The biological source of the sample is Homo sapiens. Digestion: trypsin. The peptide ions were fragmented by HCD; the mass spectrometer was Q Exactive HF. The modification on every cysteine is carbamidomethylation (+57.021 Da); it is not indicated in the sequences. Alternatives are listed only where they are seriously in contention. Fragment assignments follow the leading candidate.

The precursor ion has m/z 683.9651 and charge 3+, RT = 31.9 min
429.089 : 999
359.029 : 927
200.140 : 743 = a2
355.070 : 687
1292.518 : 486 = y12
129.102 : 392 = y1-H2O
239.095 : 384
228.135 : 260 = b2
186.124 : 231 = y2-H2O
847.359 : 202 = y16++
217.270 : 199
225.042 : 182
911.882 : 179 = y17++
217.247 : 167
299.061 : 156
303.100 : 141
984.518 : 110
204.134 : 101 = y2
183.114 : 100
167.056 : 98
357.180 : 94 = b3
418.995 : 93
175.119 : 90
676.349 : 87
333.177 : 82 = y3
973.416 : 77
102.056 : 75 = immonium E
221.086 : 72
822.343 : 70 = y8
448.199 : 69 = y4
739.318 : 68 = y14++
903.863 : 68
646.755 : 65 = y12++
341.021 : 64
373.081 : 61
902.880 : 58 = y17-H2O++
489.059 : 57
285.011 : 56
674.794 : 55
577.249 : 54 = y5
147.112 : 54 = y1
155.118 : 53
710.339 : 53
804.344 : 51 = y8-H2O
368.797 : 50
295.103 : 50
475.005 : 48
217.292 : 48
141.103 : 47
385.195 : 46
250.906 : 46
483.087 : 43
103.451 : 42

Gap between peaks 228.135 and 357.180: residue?
Subtraction gives 129.045, which matches the residue mass of glutamate (E) (129.043).

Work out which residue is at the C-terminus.
Lysine, symbol K.

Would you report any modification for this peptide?
No, nothing to report.

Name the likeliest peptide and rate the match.
1) NLESEGKPEDEGSTEDEGK - 0.99